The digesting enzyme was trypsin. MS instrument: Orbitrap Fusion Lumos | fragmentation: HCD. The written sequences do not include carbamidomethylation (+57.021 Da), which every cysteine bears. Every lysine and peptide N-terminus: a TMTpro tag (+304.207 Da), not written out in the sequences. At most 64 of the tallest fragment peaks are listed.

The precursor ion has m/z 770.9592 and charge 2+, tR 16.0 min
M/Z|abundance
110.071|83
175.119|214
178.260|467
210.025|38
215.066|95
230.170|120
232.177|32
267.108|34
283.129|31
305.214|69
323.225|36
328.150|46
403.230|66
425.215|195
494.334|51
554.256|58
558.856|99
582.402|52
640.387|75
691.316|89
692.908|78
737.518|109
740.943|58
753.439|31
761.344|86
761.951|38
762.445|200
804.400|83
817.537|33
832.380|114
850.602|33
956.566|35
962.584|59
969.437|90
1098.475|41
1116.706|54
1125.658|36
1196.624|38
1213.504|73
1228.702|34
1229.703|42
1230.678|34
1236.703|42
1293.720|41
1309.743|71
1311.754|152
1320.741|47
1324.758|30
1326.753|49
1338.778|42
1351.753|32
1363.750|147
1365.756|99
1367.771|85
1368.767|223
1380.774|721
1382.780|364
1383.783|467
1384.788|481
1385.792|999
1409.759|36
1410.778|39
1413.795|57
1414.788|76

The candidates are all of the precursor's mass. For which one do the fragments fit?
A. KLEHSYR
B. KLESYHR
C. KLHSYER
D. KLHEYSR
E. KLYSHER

D

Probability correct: 0.99
Peak annotations: imm H 110.071; y1 175.119; cleaved tag 305.214; y3 425.215; y4 554.256; b4++ 558.856; b5++ 640.387; y5 691.316; b1 737.518; precursor-H2O++ 761.951; precursor-NH3++ 762.445; y6 804.400; b2 850.602; b4 1116.706